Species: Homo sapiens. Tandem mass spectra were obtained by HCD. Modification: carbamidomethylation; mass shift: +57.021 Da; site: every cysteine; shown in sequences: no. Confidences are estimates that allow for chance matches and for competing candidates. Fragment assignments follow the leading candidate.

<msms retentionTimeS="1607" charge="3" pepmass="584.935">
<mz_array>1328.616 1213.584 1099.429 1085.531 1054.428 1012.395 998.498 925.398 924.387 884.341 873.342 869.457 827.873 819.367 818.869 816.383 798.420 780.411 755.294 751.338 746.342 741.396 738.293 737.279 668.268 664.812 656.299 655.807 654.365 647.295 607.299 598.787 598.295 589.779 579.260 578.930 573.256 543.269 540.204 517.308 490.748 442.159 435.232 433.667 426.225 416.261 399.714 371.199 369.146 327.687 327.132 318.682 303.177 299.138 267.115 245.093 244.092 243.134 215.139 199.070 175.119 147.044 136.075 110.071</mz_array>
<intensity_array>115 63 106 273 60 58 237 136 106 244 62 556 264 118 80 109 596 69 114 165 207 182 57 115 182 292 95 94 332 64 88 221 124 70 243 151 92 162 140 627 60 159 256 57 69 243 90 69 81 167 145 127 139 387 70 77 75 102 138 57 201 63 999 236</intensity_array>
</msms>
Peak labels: 175.119 y1 +R; 303.177 y2 +Q; 416.261 y3 +L; 517.308 y4 +T; 654.365 y5 +H; 327.687 y5 2+; 741.396 y6 +S; 371.199 y6 2+; 798.420 y7 +G; 399.714 y7 2+; 869.457 y8 +A; 435.232 y8 2+; 998.498 y9 +E; 1085.531 y10 +S; 543.269 y10 2+; 1213.584 y11 +Q; 607.299 y11 2+; 540.204 b4; 668.268 b5 +Q; 755.294 b6 +S; 884.341 b7 +E; 1012.395 b9 +AG; 1099.429 b10 +S; 318.682 y5-H2O 2+; 780.411 y7-H2O; 426.225 y8-H2O 2+; 490.748 y9-H2O 2+; 598.295 y11-H2O 2+; 598.787 y11-NH3 2+; 655.807 y12-NH3 2+; 818.869 y14-NH3 2+; 245.093 b2-H2O; 578.930 p-H2O 3+; 579.260 p-NH3 3+; 215.139 TL internal; 299.138 YY-CO internal; 327.132 YY internal; 110.071 immonium H; 136.075 immonium Y; 819.367 y14-NH3 2+ M+1
Best candidate: (+42.01)-GYYNQSEAGSHTLQR
Est. probability: 99%
Chemical formula: C74H109N23O27
Theoretical neutral mass: 1751.7863 Da
Bond coverage: 11 of 14
Neutral mass: 1751.783 Da
Residues the ladder does not order: G1-N4